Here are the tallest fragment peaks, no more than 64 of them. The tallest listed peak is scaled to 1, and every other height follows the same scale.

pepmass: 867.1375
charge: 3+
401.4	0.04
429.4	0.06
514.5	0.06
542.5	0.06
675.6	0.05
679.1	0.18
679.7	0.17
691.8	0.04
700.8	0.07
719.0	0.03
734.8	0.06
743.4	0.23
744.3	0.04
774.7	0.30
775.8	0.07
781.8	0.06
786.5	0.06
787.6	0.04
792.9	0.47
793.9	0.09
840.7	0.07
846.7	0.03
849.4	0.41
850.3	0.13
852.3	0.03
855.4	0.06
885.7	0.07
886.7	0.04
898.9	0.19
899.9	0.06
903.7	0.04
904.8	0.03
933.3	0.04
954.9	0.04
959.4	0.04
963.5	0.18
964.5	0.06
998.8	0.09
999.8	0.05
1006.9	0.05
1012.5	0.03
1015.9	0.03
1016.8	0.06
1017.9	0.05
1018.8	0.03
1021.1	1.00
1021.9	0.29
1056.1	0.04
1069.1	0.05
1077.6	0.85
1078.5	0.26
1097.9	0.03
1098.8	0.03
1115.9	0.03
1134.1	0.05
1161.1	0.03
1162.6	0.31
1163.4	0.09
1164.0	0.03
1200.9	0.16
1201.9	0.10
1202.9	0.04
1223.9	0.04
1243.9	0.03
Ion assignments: b5-H2O 542.5, y13^2 679.1, b12^2 700.8, y14^2 743.4, y8 774.7, y8 M+1 775.8, b7-H2O 786.5, y15^2 792.9, y16^2 849.4, b8-H2O 885.7, b8-H2O M+1 886.7, y17^2 898.9, b8 903.7, b8 M+1 904.8, y18^2 or b17^2 963.5, b18^2 or b9-H2O 998.8, b9 1016.8, b9 M+1 1017.9, b10-H2O 1097.9, b10 1115.9, y22^2 1162.6, y12 1200.9, y12 M+1 1201.9, b11 1243.9
Proposed peptides:
1. EFGLIDEVIVQRPESLVADSVGVK (high)
Monoisotopic mass: 2598.3905 Da; Error: +0.1 ppm; Cleavages seen: 8 of 23; From protein: ATP-dependent Clp protease proteolytic subunit (SELMODRAFT_131898, D8T4G2); Location: 208-231

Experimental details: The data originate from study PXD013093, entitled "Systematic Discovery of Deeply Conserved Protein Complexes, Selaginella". The sample derives from Selaginella moellendorffii. Sample conditions: run type: fraction series; material: green tissue; extract: native protein extract, size exclusion chromatography; fraction: SEC fraction 20. Protease: trypsin. The peptides were measured on Orbitrap Fusion Lumos. MS2 resolution: low (0.5 m/z tolerance).